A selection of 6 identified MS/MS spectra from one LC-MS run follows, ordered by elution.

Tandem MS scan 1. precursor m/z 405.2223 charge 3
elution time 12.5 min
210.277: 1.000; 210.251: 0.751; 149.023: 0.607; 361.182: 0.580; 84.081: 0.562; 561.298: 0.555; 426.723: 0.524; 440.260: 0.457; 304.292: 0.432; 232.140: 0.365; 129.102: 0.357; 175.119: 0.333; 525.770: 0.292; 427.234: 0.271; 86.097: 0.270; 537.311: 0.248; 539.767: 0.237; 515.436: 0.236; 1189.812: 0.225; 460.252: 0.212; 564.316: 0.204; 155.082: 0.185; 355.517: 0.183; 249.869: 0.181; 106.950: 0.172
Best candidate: KGPPTTATVEGR
Chance of being right: 0.90
Fragment assignments: imm. K-NH3 at 84.081 | y1 at 175.119 | y2 at 232.140 | y3 at 361.182 | y4 at 460.252 | y5 at 561.298 | b6-H2O at 564.316

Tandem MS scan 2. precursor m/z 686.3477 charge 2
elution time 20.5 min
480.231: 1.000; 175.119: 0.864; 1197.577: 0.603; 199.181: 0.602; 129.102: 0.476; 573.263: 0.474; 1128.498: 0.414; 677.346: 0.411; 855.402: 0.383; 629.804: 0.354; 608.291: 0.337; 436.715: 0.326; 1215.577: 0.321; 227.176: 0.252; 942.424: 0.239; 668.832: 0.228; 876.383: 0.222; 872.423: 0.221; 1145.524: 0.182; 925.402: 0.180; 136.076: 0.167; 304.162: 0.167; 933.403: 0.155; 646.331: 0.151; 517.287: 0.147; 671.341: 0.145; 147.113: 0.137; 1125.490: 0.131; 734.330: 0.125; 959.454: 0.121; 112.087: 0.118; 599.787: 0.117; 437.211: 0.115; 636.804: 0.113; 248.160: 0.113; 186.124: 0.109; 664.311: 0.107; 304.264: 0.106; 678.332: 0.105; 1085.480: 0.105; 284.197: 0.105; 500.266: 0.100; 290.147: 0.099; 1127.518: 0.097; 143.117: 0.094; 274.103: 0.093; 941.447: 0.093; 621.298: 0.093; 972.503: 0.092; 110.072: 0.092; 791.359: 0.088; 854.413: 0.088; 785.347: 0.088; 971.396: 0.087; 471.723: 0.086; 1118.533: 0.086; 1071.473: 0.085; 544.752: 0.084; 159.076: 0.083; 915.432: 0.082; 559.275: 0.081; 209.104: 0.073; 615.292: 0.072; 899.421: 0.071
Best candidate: LLGESPEEARDR
Chance of being right: 0.99
Fragment assignments: imm. R-NH3 at 112.087 | y1 at 175.119 | a2 at 199.181 | b2 at 227.176 | int GES at 274.103 | b3 at 284.197 | y2 at 290.147 | y7++ at 436.715 | y8-NH3++ at 471.723 | y8++ at 480.231 | y4 at 517.287 | y9++ at 544.752 | y10++ at 573.263 | y11-NH3++ at 621.298 | y11++ at 629.804 | y5 at 646.331 | prec-H2O++ at 677.346 | y7-H2O at 854.413 | y7 at 872.423 | y8-H2O at 941.447 | y8-NH3 at 942.424 | y8 at 959.454 | y9-NH3 at 1071.473 | y10-H2O at 1127.518 | y10-NH3 at 1128.498 | y10 at 1145.524 | b11 at 1197.577

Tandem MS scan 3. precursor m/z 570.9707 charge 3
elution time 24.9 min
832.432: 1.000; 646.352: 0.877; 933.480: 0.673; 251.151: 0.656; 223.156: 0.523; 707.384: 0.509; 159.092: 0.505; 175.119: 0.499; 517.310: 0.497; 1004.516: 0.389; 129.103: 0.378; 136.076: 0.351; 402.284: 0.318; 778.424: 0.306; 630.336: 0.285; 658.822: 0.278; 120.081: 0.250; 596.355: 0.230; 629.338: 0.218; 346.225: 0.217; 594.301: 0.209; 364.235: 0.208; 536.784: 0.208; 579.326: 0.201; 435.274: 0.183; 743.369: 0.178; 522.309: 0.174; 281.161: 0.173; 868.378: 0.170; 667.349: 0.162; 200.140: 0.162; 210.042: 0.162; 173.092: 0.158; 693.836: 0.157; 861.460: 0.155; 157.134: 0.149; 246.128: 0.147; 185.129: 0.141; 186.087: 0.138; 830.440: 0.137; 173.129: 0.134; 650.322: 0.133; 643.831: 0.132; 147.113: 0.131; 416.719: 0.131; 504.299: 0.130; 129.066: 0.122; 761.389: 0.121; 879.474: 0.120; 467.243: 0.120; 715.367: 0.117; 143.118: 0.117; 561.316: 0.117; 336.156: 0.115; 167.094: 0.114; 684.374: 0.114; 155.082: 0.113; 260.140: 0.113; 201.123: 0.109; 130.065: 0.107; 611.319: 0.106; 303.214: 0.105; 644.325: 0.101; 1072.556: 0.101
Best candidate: HLIASGQATWEDVKR
Chance of being right: 0.99
Fragment assignments: int AT-H2O at 155.082 | int IA-CO at 157.134 | imm. W at 159.092 | int AT at 173.092 | y1 at 175.119 | int IA at 185.129 | int GQ at 186.087 | a2 at 223.156 | b2 at 251.151 | b6-H2O++ at 281.161 | y2 at 303.214 | b3-H2O at 346.225 | b3 at 364.235 | y3 at 402.284 | y6++ at 416.719 | b4 at 435.274 | y7++ at 467.243 | y4 at 517.310 | b5 at 522.309 | b6-H2O at 561.316 | b6 at 579.326 | y5 at 646.352 | b7 at 707.384 | b8-NH3 at 761.389 | b8 at 778.424 | y6 at 832.432 | b9-H2O at 861.460 | b9 at 879.474 | y7 at 933.480 | y8 at 1004.516

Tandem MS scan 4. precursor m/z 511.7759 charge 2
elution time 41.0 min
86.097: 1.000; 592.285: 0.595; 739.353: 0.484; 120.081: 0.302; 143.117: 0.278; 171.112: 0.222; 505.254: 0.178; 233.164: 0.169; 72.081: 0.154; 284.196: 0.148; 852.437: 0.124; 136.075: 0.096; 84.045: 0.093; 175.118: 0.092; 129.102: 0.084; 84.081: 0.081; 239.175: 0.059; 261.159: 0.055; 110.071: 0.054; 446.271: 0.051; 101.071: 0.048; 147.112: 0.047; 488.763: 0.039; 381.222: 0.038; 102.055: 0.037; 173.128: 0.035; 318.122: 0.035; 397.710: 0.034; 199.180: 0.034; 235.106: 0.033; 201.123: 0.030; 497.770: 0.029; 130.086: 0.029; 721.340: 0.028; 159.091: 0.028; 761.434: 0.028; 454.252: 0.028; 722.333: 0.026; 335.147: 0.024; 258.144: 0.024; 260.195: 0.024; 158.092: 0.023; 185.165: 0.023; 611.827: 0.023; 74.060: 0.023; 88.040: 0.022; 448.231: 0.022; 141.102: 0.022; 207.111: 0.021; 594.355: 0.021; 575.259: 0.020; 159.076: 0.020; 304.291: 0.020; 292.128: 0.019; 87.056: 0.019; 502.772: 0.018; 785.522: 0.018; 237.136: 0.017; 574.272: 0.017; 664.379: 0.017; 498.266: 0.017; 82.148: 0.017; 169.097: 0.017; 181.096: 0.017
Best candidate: GLLFSGLC[Carbamidomethyl]R
Chance of being right: 0.99
Fragment assignments: imm. L/I at 86.097 | imm. F at 120.081 | a2 at 143.117 | y1-NH3 at 158.092 | b2 at 171.112 | y1 at 175.118 | int FS-CO at 207.111 | int LF-CO at 233.164 | int FS at 235.106 | int SGL at 258.144 | int LF at 261.159 | b3 at 284.196 | int FSG at 292.128 | y2-NH3 at 318.122 | y2 at 335.147 | y3 at 448.231 | prec-H2O++ at 502.772 | y4 at 505.254 | y5-H2O at 574.272 | y5-NH3 at 575.259 | y5 at 592.285 | y6-H2O at 721.340 | y6-NH3 at 722.333 | y6 at 739.353 | y7 at 852.437

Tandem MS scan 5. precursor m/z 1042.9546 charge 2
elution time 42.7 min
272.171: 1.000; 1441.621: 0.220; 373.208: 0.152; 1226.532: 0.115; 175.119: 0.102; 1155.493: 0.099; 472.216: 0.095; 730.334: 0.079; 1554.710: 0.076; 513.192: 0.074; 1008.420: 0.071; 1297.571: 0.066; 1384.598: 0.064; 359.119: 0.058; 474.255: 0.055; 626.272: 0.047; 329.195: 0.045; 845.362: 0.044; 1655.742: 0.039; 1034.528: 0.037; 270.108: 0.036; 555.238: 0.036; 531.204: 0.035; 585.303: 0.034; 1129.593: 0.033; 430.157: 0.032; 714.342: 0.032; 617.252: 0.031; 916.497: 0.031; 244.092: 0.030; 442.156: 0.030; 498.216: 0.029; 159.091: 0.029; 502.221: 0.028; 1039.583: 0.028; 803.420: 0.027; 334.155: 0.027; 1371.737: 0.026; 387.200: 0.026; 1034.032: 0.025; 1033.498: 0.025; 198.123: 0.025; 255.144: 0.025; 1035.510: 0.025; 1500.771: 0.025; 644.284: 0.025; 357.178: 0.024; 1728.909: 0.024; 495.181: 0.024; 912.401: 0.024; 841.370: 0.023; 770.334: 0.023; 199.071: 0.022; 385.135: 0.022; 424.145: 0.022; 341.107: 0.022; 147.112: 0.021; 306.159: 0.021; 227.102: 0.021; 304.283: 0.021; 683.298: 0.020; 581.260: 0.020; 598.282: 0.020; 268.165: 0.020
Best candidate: AGDDATLGSAAFYDIDDDPR
Chance of being right: 0.99
Fragment assignments: y1 at 175.119 | b3 at 244.092 | y2-NH3 at 255.144 | y2 at 272.171 | b4-H2O at 341.107 | b4 at 359.119 | y3 at 387.200 | b5 at 430.157 | y4 at 502.221 | b6-H2O at 513.192 | b6 at 531.204 | y5 at 617.252 | b7-H2O at 626.272 | b7 at 644.284 | b8-H2O at 683.298 | y6 at 730.334 | b9-H2O at 770.334 | b10-H2O at 841.370 | y7 at 845.362 | b11-H2O at 912.401 | y8 at 1008.420 | y9 at 1155.493 | y10 at 1226.532 | y11 at 1297.571 | y12 at 1384.598 | y13 at 1441.621 | y14 at 1554.710 | y15 at 1655.742

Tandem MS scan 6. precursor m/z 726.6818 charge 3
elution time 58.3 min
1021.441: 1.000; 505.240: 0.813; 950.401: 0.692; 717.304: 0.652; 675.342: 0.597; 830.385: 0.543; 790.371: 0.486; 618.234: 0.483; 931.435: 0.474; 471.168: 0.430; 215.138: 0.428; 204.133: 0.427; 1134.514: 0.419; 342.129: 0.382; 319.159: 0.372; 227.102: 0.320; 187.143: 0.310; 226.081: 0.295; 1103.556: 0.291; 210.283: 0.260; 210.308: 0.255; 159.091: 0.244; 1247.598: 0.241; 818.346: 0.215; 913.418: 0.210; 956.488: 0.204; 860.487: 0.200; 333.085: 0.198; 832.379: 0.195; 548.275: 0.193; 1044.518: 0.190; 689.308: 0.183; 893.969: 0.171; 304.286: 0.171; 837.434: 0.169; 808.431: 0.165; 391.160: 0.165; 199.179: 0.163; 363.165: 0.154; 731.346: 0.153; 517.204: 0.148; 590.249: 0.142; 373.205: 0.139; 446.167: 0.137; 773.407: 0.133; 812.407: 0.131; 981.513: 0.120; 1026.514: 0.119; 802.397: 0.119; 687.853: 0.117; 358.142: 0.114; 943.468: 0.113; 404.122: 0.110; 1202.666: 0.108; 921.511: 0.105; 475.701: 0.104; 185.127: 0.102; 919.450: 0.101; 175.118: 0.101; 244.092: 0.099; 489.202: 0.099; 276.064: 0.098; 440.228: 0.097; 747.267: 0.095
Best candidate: ITPEDEFVIIAC[Carbamidomethyl]DGIWDGK
Chance of being right: 0.99
Fragment assignments: imm. W at 159.091 | int IA at 185.127 | a2 at 187.143 | y2 at 204.133 | b2 at 215.138 | int PE at 227.102 | int C[Carbamidomethyl]D at 276.064 | y3 at 319.159 | int C[Carbamidomethyl]DG at 333.085 | int PED at 342.129 | int AC[Carbamidomethyl]DG at 404.122 | int C[Carbamidomethyl]DGI at 446.167 | int PEDE at 471.168 | y8++ at 475.701 | y4 at 505.240 | int PEDEF at 618.234 | y6 at 675.342 | int PEDEFV at 717.304 | y7 at 790.371 | b7 at 832.379 | b8-H2O at 913.418 | b8 at 931.435 | y8 at 950.401 | y9 at 1021.441 | b9-H2O at 1026.514 | b9 at 1044.518 | y10 at 1134.514 | y11 at 1247.598

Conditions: Source species: Toxoplasma gondii GT1. The study characterises Daughter Cell Scaffold proteins (DCS1, DCS2, PP2A-B2/DCS3) needed for cytokinetic abscission in Toxoplasma gondii tachyzoites. HA-tagged auxin-degradable strains and the parental Tir1 strain were used in anti-HA co-immunoprecipitations, with input and bound fractions analysed by mass spectrometry to find interacting partners. Recorded for this sample: material: tachyzoites. Protease used: trypsin. These spectra were measured on Q Exactive.